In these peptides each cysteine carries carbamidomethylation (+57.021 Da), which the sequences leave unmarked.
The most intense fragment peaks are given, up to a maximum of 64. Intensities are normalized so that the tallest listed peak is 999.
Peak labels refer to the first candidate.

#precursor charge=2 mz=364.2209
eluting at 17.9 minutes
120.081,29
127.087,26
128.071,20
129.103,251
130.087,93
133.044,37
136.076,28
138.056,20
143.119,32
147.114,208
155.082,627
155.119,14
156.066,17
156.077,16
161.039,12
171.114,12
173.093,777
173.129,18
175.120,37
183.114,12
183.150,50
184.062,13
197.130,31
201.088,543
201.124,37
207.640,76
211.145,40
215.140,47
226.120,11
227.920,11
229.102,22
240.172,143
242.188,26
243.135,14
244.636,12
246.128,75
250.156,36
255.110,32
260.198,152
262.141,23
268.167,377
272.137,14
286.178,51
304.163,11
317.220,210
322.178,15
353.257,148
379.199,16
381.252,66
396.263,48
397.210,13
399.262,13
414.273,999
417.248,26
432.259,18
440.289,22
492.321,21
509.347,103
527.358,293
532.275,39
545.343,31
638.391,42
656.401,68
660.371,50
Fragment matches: y1 (147.11), y2 (260.20), y3 (317.22), y4 (414.27), y4++ (207.64), y5 (527.36), y6 (656.40), b2 (201.09), y1-H2O (129.10), y1-NH3 (130.09), y2-H2O (242.19), y4-H2O (396.26), y6-H2O (638.39), a2 (173.09), a3 (286.18), int(PG-CO) (127.09), int(GI-CO) (143.12), int(PG) (155.08), int(GI) (171.11), int(LP-CO) (183.15), int(LP) (211.15), int(EL-CO) (215.14), int(EL) (243.14), int(LPG) (268.17), int(LPGI) (381.25), int(ELPG) (397.21)
Candidates, best first: {"AELPGIK": "almost certain"}
Mods: none
Mass error: -0.5 ppm
Cleavages seen: 6 of 6

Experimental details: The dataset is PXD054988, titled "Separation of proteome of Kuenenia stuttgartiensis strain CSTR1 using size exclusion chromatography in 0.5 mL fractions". The biological source of the sample is Candidatus Kuenenia stuttgartensis. Sample details: run type: fraction series; strain: CSTR1; material: cell extract; extract: size exclusion fraction F18 (0.5 mL); fraction: F18. Proteins were subjected to digestion with trypsin. Spectra were recorded on Orbitrap Fusion using HCD fragmentation.